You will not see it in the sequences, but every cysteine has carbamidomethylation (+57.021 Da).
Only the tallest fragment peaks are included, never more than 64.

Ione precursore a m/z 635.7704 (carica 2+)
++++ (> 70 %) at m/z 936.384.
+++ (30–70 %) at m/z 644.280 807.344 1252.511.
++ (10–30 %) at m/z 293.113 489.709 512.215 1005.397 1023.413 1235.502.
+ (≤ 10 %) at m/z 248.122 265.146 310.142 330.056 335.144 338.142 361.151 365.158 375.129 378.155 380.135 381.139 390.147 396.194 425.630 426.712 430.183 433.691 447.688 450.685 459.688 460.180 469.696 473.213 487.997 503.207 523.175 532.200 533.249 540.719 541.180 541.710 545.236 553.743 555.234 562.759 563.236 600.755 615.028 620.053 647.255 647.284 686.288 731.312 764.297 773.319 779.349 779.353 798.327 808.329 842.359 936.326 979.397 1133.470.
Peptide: TAHNGYYESQT
Match confidence: weak
Observed mass: 1269.526 Da
Annotated peaks:
248.12	y2
293.11	internal-YE
459.69	b8-H2O 2+
460.18	b8-NH3 2+
503.21	b9-H2O 2+
512.22	b9 2+
540.72	y9-H2O 2+
644.28	b6
779.35	a7
807.34	b7
936.38	b8
1005.40	b9-H2O
1023.41	b9
1133.47	b10-H2O

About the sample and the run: Sample source (organism): Caulobacter vibrioides NA1000. The proteins had been digested by trypsin. Recorded on timsTOF Pro.